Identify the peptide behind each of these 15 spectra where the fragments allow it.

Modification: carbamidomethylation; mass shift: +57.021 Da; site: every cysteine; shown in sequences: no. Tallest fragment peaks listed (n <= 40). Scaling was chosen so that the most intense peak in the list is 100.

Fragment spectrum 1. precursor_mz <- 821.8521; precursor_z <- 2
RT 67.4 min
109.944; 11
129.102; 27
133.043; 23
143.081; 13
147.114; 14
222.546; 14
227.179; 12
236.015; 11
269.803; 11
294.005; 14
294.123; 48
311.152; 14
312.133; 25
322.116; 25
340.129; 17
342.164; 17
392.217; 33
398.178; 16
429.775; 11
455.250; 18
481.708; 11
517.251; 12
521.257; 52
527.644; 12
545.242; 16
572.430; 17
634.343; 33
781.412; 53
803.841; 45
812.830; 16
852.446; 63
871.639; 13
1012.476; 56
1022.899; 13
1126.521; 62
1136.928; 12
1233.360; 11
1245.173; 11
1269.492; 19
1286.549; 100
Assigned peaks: y1-18 = 129.102, immonium C(cam) = 133.043, a1 = 143.081, y1 = 147.114, b2-17 = 340.129, y4 = 392.217, y5 = 521.257, y6 = 634.343, y7 = 781.412, y8 = 852.446, y9 = 1012.476, y10 = 1126.521, y11 = 1286.549
Proposed sequence: [Acetyl]-QWCNCAFLESSAK
Confidence: confident, 99%
Mods: acetylation on the N-terminus
Chemical formula: C70H103N19O23S2
Share of listed intensity explained: 55%

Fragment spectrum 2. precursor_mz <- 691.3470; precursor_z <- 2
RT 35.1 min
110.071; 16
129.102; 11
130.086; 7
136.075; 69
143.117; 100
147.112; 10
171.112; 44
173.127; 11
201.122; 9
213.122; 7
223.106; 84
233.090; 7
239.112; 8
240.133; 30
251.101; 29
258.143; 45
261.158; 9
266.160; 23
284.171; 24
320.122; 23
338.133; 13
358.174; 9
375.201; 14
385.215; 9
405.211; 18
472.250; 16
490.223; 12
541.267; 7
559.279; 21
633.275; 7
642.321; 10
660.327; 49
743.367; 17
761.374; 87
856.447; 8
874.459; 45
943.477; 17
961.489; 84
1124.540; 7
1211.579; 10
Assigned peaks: immonium H = 110.071, y1-18 = 129.102, y1-17 = 130.086, immonium Y = 136.075, a2 = 143.117, y1 = 147.112, b2 = 171.112, int LS-28 = 173.127, int LS = 201.122, int SY-28 = 223.106, int SY-18 = 233.090, int TH = 239.112, b3-18 = 240.133, int SY = 251.101, b3 = 258.143, y2-18 = 266.160, y2 = 284.171, int SYS-18 = 320.122, int SYS = 338.133, y3 = 385.215, y4 = 472.250, b5-18 = 490.223, y5-18 = 541.267, y5 = 559.279, y6-18 = 642.321, y6 = 660.327, y7-18 = 743.367, y7 = 761.374, y8-18 = 856.447, y8 = 874.459, y9-18 = 943.477, y9 = 961.489, y11 = 1211.579
Proposed sequence: GLSYSLTTSSTHK
Confidence: confident, 99%
Mods: none
Chemical formula: C59H96N16O22
Share of listed intensity explained: 93%

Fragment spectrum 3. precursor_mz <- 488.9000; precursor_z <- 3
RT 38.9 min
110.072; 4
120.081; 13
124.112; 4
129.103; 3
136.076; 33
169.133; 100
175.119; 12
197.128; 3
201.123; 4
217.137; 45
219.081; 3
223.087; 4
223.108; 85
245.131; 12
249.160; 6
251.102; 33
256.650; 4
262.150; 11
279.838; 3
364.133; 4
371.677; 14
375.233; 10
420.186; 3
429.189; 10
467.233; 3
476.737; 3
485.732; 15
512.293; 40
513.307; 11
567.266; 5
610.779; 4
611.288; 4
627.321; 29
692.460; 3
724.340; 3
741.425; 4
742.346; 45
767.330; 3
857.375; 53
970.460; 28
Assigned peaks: immonium H = 110.072, immonium Y = 136.076, y1 = 175.119, int LS = 201.123, a2 = 217.137, int MS = 219.081, int SY-28 = 223.108, b2 = 245.131, int SY = 251.102, y4^2 = 256.650, y2 = 262.150, y6^2 = 371.677, y3 = 375.233, y7-18^2 = 420.186, y7^2 = 429.189, y8^2 = 485.732, y4 = 512.293, y9^2 = 567.266, y10^2 = 610.779, y5 = 627.321, y6-18 = 724.340, y6 = 742.346, y7 = 857.375, y8 = 970.460
Proposed sequence: LMSYLDN[Deamidated]DHLSR
Confidence: fairly confident, 90%
Mods: deamidation on N7
Chemical formula: C62H97N17O22S
Share of listed intensity explained: 75%

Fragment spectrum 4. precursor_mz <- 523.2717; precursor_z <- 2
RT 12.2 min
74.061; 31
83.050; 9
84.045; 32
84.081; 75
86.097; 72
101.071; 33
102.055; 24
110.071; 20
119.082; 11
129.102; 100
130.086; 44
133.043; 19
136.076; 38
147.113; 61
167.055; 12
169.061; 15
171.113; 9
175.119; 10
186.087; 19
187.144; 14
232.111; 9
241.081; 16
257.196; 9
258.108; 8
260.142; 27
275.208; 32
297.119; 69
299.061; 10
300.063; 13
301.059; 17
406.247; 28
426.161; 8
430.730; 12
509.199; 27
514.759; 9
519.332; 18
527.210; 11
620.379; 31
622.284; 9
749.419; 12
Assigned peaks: immonium T = 74.061, a1 = 84.045, immonium K-17 = 84.081, immonium L/I = 86.097, immonium Q = 101.071, immonium E = 102.055, y1-18 = 129.102, y1-17 = 130.086, y1 = 147.113, b2 = 169.061, int GQ = 186.087, y2-18 = 257.196, int QE = 258.108, int MK = 260.142, y2 = 275.208, b3 = 297.119, y3 = 406.247, b4 = 426.161, y7-17^2 = 430.730, b5-18 = 509.199, parent-17^2 = 514.759, y4 = 519.332, b5 = 527.210, y5 = 620.379, b6-18 = 622.284, y6 = 749.419
Proposed sequence: [Gln->pyro-Glu]-QGQETIMKK
Confidence: confident, 99%
Mods: cyclisation to pyroglutamate on the N-terminus
Chemical formula: C44H76N12O15S
Share of listed intensity explained: 80%

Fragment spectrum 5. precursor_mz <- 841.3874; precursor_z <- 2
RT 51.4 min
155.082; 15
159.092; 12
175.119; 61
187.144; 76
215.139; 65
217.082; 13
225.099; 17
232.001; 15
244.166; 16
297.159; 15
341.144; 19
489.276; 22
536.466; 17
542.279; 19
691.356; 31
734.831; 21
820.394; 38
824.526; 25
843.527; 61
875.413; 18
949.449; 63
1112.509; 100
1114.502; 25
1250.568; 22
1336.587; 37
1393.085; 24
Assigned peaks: y1 = 175.119, a2 = 187.144, b2 = 215.139, int SH = 225.099, y5 = 489.276, y7 = 691.356, y8 = 820.394, y9 = 949.449, y10 = 1112.509, y12 = 1336.587
Proposed sequence: TLMSHYEEAMGLSGR
Confidence: confident, 99%
Mods: none
Chemical formula: C70H112N20O24S2
Share of listed intensity explained: 60%

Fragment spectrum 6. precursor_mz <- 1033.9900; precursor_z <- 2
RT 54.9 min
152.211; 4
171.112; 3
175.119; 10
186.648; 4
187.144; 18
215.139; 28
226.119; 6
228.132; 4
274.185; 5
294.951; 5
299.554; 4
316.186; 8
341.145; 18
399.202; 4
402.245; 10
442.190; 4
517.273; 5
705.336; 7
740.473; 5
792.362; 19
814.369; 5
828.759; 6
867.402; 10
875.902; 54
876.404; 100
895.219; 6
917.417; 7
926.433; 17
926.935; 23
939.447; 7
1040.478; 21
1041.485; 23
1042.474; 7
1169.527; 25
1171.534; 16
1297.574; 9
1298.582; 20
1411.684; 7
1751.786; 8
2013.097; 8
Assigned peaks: y1 = 175.119, a2 = 187.144, b2 = 215.139, int PAG = 226.119, int QV = 228.132, y2 = 274.185, b3 = 316.186, int PAGD = 341.145, y3 = 402.245, y4 = 517.273, y6 = 705.336, y7 = 792.362, y16-18^2 = 867.402, y16^2 = 876.404, y17^2 = 926.935, y8 = 939.447, y9 = 1040.478, y9 13C = 1041.485, y10 = 1169.527, y11 = 1298.582, y16 = 1751.786
Proposed sequence: TLTPAGDLQ[Deamidated]ETFSGMDQVR
Confidence: leaning, 70%
Competing matches: TLTPAGDLQETFSGMDQVR as its M+1 isotope - doubtful, 25%
The 1 Da shift has two readings: isotope or deamidation.

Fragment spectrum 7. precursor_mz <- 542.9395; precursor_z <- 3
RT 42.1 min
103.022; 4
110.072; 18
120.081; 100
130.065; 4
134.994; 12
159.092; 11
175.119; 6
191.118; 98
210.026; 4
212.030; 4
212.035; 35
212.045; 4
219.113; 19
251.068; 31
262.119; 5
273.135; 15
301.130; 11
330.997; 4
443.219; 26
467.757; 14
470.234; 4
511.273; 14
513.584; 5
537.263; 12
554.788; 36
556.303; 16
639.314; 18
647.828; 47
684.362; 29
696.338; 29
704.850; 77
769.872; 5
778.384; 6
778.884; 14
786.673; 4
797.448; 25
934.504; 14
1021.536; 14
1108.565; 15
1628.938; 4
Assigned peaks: immonium H = 110.072, immonium F = 120.081, immonium W = 159.092, y1 = 175.119, a2 = 191.118, b2 = 219.113, int FN = 262.119, int NW-28 = 273.135, int NW = 301.130, y3 = 443.219, y7^2 = 467.757, y11^3 = 470.234, y8^2 = 511.273, parent-17^3 = 537.263, y9^2 = 554.788, y4 = 556.303, y10-17^2 = 639.314, y10^2 = 647.828, y5 = 684.362, y11-17^2 = 696.338, y11^2 = 704.850, y12-17^2 = 769.872, y12^2 = 778.384, y6 = 797.448, y7 = 934.504, y8 = 1021.536, y9 = 1108.565
Proposed sequence: AFNWSSHLQIHMR
Confidence: confident, 99%
Mods: none
Chemical formula: C73H107N23O18S
Share of listed intensity explained: 84%

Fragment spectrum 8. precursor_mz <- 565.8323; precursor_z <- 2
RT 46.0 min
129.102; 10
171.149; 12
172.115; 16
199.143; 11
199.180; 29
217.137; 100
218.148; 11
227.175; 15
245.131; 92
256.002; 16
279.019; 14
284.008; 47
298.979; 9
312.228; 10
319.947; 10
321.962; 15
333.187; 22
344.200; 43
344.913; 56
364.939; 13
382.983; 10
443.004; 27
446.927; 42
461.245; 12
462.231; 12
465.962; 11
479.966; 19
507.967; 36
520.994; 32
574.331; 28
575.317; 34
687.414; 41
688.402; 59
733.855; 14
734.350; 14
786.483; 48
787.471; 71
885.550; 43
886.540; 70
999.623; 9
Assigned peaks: int VV-28 = 171.149, int VV = 199.143, int LL-28 = 199.180, a2 = 217.137, int LL = 227.175, b2 = 245.131, int LVV = 312.228, y3 = 333.187, b3 = 344.200, y4 = 462.231, y5 = 575.317, y6 = 688.402, y7 = 787.471, y8 = 886.540, y9 = 999.623
Proposed sequence: MLVVLLQ[Deamidated]GTR
Confidence: confident, 99%
Mods: deamidation on Q7
Chemical formula: C50H91N13O14S
Share of listed intensity explained: 50%

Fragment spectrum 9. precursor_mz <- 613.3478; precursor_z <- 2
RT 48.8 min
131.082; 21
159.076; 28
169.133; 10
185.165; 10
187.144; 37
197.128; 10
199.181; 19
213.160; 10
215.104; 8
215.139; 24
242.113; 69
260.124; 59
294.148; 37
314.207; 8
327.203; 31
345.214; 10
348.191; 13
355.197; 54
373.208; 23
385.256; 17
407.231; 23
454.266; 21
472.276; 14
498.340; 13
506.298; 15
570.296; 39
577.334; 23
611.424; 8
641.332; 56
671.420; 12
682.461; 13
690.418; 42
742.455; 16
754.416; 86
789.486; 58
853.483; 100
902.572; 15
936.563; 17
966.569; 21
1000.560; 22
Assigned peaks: a2 = 131.082, b2 = 159.076, int IV-28 = 185.165, int TI-28 = 187.144, int TI-18 = 197.128, int IV = 213.160, int TI = 215.139, b3-18 = 242.113, b3 = 260.124, y2 = 294.148, int TIV = 314.207, a4 = 345.214, int IAY = 348.191, b4-18 = 355.197, b4 = 373.208, y3 = 407.231, b5-18 = 454.266, b5 = 472.276, y4-64 = 506.298, y4 = 570.296, y5-64 = 577.334, y5 = 641.332, y6-64 = 690.418, y6 = 754.416, y7-64 = 789.486, y7 = 853.483, y8-64 = 902.572, y8 = 966.569
Proposed sequence: SATIVIAYLM[Oxidation]K
Confidence: confident, 99%
Mods: oxidation on M10
Chemical formula: C56H96N12O16S
Share of listed intensity explained: 83%

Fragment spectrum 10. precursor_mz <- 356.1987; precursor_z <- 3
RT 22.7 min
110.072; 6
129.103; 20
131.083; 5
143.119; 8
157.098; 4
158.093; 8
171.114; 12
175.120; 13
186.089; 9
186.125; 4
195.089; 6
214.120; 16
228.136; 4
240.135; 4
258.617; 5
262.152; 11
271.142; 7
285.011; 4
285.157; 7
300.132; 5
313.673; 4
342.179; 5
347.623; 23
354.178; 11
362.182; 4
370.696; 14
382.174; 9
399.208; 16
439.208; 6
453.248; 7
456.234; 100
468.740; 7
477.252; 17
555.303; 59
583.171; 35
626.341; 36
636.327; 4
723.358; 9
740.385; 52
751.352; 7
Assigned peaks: immonium H = 110.072, int GV-28 = 129.103, a2 = 143.119, int GV = 157.098, y1-17 = 158.093, b2 = 171.114, y1 = 175.120, int NA = 186.089, int VN-28 = 186.125, int GH = 195.089, int VN = 214.120, b3 = 228.136, y2 = 262.152, int GVN = 271.142, int VNA = 285.157, y6^2 = 313.673, int GVNA = 342.179, y7-17^2 = 362.182, y7^2 = 370.696, y3 = 399.208, y4-17 = 439.208, y4 = 456.234, y10-17^2 = 468.740, y10^2 = 477.252, y5 = 555.303, y6 = 626.341, y7-17 = 723.358, y7 = 740.385
Proposed sequence: LGGVNAVGHSR
Confidence: confident, 99%
Mods: none
Chemical formula: C44H75N17O14
Share of listed intensity explained: 80%

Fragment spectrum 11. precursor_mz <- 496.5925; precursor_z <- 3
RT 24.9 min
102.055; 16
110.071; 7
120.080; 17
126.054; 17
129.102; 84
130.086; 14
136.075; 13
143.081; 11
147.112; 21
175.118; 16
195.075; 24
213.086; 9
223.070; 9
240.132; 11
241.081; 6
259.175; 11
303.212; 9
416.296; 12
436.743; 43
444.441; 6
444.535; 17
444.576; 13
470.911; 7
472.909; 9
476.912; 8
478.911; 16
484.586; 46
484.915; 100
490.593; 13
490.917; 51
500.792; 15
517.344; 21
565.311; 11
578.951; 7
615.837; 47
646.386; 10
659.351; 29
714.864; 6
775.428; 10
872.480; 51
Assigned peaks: immonium E = 102.055, a1 = 143.081, y1 = 175.118, b2-17 = 241.081, y4^2 = 259.175, y2 = 303.212, y3 = 416.296, y7^2 = 436.743, parent-18^3 = 490.593, parent-17^3 = 490.917, y8^2 = 500.792, y4 = 517.344, y9^2 = 565.311, y10^2 = 615.837, y5 = 646.386, y11^2 = 659.351, y6 = 775.428, y7 = 872.480
Proposed sequence: [Acetyl]-QSTEKPEETLKR
Confidence: confident, 99%
Mods: acetylation on the N-terminus
Chemical formula: C62H106N18O24
Share of listed intensity explained: 45%

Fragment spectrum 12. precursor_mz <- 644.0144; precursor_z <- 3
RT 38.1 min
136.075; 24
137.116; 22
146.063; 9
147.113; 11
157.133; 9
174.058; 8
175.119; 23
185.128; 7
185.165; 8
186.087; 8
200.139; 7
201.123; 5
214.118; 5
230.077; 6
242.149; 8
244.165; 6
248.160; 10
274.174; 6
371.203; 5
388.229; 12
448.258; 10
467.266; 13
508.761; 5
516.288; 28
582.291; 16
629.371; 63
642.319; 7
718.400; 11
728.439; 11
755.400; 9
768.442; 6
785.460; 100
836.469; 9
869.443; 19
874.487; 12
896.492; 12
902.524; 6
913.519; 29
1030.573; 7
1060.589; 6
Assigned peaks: a2 = 157.133, y1 = 175.119, b2 = 185.128, int QG = 186.087, int AK = 200.139, int VN = 214.118, int ND = 230.077, int LQ = 242.149, y3-17 = 371.203, y3 = 388.229, b10^2 = 508.761, y4 = 516.288, y5 = 629.371, b13-17^2 = 642.319, y6 = 728.439, b8 = 755.400, y7-17 = 768.442, y7 = 785.460, b9 = 869.443, y8-17 = 896.492, y8 = 913.519, y9 = 1060.589
Proposed sequence: IAKGGVNDNFQGVLQNVR as its M+1 isotope
Confidence: fairly confident, 90%
Mods: none
Chemical formula: C83H137N27O26
Share of listed intensity explained: 67%

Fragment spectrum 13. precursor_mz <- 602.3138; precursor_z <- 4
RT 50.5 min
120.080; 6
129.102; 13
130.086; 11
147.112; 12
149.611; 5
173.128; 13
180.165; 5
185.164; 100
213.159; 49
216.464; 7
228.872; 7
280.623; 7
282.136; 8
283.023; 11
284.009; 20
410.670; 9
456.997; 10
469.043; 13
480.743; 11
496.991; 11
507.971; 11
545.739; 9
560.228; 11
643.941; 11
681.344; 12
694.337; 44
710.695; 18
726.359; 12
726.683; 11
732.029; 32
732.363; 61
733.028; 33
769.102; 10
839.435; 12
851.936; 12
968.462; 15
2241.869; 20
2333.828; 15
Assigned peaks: immonium F = 120.080, y1-18 = 129.102, y1-17 = 130.086, y1 = 147.112, a2 = 185.164, b2 = 213.159, y18^3 = 694.337, y19^3 = 732.029, y19^3 13C = 732.363, y7 = 839.435, y8 = 968.462
Proposed sequence: IVIAGNHELTFDKEFM[Oxidation]ADLVK
Confidence: fairly confident, 90%
Mods: oxidation on M16
Chemical formula: C109H172N26O33S
Share of listed intensity explained: 52%

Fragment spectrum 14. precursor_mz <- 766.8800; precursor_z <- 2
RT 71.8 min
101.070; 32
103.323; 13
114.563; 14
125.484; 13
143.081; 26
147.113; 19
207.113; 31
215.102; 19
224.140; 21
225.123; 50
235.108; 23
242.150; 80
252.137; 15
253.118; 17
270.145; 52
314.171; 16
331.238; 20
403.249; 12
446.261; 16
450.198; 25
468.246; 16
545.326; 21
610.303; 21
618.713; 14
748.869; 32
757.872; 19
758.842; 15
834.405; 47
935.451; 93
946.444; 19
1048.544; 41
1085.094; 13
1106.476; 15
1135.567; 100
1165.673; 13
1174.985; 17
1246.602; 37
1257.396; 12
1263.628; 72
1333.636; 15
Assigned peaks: immonium Q = 101.070, a1 = 143.081, y1 = 147.113, int VD = 215.102, a2 = 242.150, b2-18 = 252.137, b2-17 = 253.118, b2 = 270.145, y3 = 331.238, y4 = 446.261, y5 = 545.326, y7 = 834.405, y8 = 935.451, y9 = 1048.544, y10 = 1135.567, y11-17 = 1246.602, y11 = 1263.628
Proposed sequence: [Acetyl]-QVQSLTCEVDALK
Confidence: fairly confident, 90%
Mods: acetylation on the N-terminus
Chemical formula: C64H109N17O24S
Share of listed intensity explained: 62%

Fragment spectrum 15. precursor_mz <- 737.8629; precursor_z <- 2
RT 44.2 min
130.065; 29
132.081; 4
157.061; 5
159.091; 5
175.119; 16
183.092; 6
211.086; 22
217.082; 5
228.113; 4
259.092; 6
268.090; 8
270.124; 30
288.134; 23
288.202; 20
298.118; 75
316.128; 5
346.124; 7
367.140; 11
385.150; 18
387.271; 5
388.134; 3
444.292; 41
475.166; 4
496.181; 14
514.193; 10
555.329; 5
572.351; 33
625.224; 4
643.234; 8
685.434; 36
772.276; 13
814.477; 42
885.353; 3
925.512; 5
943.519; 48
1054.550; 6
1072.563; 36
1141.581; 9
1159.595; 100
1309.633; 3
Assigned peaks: immonium W = 159.091, y1 = 175.119, int SE = 217.082, int EE = 259.092, a2 = 288.134, y2 = 288.202, b2-18 = 298.118, b2 = 316.128, int SEE = 346.124, b3-18 = 385.150, y3 = 387.271, int EEE = 388.134, y4 = 444.292, int SEEE = 475.166, b4-18 = 514.193, y5-17 = 555.329, y5 = 572.351, b5-18 = 643.234, y6 = 685.434, b6-18 = 772.276, y7 = 814.477, b7-18 = 885.353, y8-18 = 925.512, y8 = 943.519, y9-18 = 1054.550, y9 = 1072.563, y10-18 = 1141.581, y10 = 1159.595
Proposed sequence: [Acetyl]-SWSEEELQGVLR
Confidence: confident, 99%
Mods: acetylation on the N-terminus
Chemical formula: C64H99N17O23
Share of listed intensity explained: 81%

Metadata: Sample: Homo sapiens. enzyme=trypsin. Fragmentation: HCD.